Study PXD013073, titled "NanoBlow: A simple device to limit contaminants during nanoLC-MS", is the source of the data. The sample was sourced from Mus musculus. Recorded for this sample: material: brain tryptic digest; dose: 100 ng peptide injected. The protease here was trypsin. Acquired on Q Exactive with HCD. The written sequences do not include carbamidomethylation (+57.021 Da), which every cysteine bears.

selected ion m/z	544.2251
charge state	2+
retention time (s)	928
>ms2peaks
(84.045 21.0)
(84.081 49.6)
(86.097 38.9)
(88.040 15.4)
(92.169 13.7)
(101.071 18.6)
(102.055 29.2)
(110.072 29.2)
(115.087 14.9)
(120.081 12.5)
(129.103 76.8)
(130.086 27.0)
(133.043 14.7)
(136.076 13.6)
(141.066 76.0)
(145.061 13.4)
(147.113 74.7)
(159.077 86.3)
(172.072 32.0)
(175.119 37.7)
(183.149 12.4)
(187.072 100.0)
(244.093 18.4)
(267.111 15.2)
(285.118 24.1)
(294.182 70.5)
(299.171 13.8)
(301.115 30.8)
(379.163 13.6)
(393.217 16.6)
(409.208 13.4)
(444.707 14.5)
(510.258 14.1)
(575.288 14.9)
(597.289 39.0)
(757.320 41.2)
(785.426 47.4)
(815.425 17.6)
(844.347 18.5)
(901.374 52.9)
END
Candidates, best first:
1. ADGSCSTDFK (0.99)
Calculated monoisotopic mass: 1086.4288 Da
Mass error: +6.3 ppm
Backbone bonds with an ion: 8 of 9
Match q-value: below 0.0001
Protein: Inositol-trisphosphate 3-kinase A (Itpka, Q8R071)
Precursor neutral mass: 1086.436 Da
Order taken from the database: A1-D2
Peak identities:
84.081	imm. K-NH3
88.040	imm. D
120.081	imm. F
129.103	y1-H2O+
130.086	y1-NH3+
133.043	imm. C(cam)
145.061	internal GS
147.113	y1+
159.077	a2+
187.072	b2+
244.093	b3+
294.182	y2+
379.163	y6++
409.208	y3+
510.258	y4+
597.289	y5+
757.320	y6+
844.347	y7+
901.374	y8+